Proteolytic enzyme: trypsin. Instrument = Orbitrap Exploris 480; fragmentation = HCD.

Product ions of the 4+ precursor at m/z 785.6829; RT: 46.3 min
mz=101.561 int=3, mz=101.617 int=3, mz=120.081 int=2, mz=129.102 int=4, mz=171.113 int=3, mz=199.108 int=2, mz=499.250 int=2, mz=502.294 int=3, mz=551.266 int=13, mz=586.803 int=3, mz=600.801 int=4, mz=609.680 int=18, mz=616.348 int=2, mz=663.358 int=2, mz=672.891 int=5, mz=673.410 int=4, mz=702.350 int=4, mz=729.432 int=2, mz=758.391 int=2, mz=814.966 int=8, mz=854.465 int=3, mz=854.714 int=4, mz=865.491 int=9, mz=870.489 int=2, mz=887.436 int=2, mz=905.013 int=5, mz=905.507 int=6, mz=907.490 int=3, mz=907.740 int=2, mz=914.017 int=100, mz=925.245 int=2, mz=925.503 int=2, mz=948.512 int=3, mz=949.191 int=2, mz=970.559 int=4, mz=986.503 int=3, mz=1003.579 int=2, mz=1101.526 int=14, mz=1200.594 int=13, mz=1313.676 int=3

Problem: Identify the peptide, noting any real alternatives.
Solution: LGDNVKMEVDVIPTGNLLIDRALGVGGFAR
Certainty: 99%

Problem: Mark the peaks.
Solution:
mz,ion
120.081,immonium F
171.113,b2
199.108,internal PT
499.250,b5
502.294,y10++
551.266,b10++
600.801,b11++
609.680,y18+++
616.348,y12++
663.358,y7
672.891,y13++
729.432,y14++
758.391,b7
814.966,y16++
865.491,y17++
887.436,b8
905.013,y18-H2O++
905.507,y18-NH3++
914.017,y18++
970.559,y19++
986.503,b9
1003.579,y10
1101.526,b10
1200.594,b11
1313.676,b12

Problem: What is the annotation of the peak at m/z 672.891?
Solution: mz=672.891; ion=y13++; description=the last 13 residues (LIDRALGVGGFAR), charge 2+

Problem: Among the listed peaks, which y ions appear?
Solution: y7, y10, y12, y13, y14, y16, y17, y18 and y19.